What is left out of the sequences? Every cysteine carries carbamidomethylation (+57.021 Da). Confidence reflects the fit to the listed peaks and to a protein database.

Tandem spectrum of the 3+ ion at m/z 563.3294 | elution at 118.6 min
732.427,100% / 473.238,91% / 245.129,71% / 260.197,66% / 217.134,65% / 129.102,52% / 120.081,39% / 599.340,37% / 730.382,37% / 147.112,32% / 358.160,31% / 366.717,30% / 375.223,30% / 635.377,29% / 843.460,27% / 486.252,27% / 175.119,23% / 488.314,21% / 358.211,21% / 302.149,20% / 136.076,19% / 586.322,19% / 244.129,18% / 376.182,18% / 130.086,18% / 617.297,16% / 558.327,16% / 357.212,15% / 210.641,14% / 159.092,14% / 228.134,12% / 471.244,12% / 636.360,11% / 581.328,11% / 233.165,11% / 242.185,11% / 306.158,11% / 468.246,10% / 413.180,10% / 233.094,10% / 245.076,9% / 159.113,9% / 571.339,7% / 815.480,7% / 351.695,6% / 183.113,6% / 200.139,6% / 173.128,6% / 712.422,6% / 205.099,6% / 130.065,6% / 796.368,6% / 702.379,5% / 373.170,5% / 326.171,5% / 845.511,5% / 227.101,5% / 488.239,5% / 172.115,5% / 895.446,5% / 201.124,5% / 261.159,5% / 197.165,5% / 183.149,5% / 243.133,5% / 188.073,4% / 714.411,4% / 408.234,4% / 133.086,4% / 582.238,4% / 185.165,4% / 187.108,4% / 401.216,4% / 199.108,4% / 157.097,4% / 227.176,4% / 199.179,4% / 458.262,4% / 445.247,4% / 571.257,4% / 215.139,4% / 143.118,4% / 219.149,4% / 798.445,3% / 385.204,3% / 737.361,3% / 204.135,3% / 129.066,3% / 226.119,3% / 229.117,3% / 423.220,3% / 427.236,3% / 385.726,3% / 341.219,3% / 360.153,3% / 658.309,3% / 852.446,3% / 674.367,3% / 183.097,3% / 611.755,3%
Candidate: MIKDELLIPFIDLK
Confidence: 0.99
Also possible: n/a
PTMs: none | Formula: C80H134N16O21S | Monoisotopic mass: 1686.9630 Da | Cleavages seen: 10 of 13
Ion assignments: {"imm. F": 120.08, "y1-H2O": 129.10, "y1-NH3": 130.09, "y1": 147.11, "LL-CO internal": 199.18, "ID-CO internal": 201.12, "EL-CO internal": 215.14, "a2": 217.13, "LL internal": 227.18, "ID internal": 229.12, "FI-CO internal": 233.17, "y2-H2O": 242.19, "EL internal": 243.13, "KD internal": 244.13, "DE internal": 245.08, "b2": 245.13, "y2": 260.20, "FI internal": 261.16, "y3-H2O": 357.21, "DEL internal": 358.16, "IPF internal": 358.21, "y6++": 366.72, "KDE internal": 373.17, "y3": 375.22, "DELL internal": 471.24, "PFID internal": 473.24, "IKDE internal": 486.25, "y4": 488.31, "PFIDL internal": 586.32, "b5": 617.30, "y5": 635.38, "a6": 702.38, "y6-H2O": 714.41, "b6": 730.38, "y6": 732.43, "b7": 843.46, "y7": 845.51}

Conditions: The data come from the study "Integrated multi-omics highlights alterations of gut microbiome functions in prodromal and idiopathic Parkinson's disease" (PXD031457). The digesting enzyme was trypsin. Mass spectrometer used: Q Exactive HF.